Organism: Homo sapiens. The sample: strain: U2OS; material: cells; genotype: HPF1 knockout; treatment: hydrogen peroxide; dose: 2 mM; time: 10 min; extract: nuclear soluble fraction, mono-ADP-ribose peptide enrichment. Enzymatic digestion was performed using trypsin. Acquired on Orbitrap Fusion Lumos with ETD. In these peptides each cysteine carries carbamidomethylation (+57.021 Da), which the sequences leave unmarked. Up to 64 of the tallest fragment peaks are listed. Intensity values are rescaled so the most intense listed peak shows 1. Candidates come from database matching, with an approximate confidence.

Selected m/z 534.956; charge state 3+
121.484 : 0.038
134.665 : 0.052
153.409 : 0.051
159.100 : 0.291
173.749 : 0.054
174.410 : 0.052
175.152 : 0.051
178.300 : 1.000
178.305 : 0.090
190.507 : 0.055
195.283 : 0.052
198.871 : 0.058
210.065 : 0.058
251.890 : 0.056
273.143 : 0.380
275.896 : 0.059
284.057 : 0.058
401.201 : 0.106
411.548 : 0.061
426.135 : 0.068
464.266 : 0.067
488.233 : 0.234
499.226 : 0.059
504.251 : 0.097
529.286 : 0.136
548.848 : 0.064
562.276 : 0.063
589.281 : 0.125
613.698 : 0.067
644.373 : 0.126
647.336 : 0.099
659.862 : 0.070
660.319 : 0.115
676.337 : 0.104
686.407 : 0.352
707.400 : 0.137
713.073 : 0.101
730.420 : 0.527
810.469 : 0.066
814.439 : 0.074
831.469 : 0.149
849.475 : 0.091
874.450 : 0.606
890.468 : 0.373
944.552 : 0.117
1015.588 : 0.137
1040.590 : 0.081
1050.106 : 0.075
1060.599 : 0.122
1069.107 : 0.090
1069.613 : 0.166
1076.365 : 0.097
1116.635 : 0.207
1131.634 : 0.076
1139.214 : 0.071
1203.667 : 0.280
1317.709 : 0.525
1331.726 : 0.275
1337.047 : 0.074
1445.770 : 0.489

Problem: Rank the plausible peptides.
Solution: AAQNISKTIATSQNR - 99%

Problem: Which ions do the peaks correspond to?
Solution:
y4: 504.25
y6: 676.34
y8: 890.47
z1: 159.10
z2: 273.14
z3: 401.20
z4: 488.23
z5: 589.28
z6: 660.32
z8: 874.45
c7: 730.42
c8: 831.47
c9: 944.55
c10: 1015.59
c11: 1116.64
c12: 1203.67
c13: 1331.73
c14: 1445.77
z12+H: 1317.71

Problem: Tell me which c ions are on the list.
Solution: c7, c8, c9, c10, c11, c12, c13 and c14.

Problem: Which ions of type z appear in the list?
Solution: z1, z2, z3, z4, z5, z6 and z8.

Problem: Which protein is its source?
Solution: Prohibitin-2 (PHB2, Q99623), residues 256 to 270.

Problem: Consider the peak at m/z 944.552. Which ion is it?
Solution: The peak at m/z 944.552 comes from c9, that is, the first 9 residues (AAQNISKTI), charge 1+.